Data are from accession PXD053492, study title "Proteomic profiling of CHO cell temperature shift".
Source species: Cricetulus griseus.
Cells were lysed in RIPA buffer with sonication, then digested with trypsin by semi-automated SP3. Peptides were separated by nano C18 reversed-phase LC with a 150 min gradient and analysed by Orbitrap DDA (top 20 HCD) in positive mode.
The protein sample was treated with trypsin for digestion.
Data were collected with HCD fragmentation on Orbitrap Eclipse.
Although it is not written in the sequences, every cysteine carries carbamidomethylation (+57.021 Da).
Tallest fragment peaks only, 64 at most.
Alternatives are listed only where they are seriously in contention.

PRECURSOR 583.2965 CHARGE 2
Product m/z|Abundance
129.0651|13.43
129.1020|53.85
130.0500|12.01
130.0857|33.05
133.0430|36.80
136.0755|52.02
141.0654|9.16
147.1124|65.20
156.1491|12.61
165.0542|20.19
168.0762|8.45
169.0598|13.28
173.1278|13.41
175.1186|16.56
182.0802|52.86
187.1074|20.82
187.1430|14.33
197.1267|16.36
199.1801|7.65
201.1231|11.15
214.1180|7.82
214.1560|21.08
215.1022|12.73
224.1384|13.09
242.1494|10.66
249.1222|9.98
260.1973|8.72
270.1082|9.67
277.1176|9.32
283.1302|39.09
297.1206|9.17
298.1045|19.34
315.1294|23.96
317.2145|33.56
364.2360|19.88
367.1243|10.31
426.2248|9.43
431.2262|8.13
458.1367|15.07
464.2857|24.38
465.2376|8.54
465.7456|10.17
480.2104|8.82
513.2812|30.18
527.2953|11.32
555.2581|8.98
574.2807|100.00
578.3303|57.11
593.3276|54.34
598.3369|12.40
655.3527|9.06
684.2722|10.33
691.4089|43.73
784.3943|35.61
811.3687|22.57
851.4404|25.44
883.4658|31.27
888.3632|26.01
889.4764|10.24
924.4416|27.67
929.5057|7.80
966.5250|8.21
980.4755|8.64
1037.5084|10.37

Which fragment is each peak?
y1: 182.0802
immonium Y: 136.0755
y2: 283.1302
b7: 784.3943
b8: 883.4658
b3: 364.2360
b5: 598.3369
b4: 527.2953
b6: 655.3527
a2: 199.1801

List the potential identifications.
LLHYAGEVTY
Estimated confidence: near certain, 99%

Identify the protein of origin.
Unconventional myosin-Ic (Myo1c, A0A8C2M4C8), residues 544 to 553 (other genes whose proteins hold it: 3).